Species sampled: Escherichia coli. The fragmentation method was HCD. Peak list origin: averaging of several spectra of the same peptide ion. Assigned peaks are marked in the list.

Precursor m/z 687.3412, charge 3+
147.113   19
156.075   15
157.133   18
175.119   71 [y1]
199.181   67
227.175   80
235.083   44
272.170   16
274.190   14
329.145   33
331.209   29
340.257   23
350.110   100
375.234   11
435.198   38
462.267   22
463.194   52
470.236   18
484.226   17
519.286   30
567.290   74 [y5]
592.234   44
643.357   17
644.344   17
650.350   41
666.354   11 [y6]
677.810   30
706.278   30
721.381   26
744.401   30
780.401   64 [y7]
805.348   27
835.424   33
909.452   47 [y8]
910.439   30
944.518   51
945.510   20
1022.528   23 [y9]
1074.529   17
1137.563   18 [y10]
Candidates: {"CVRAGGKHNDLENVGYTAR": 0.90}
Modified residues: none
Protein: Alanine--tRNA ligase (alaS, P00957)
Organism: Escherichia coli
Order not shown by the fragments: C1-N9, G15-A18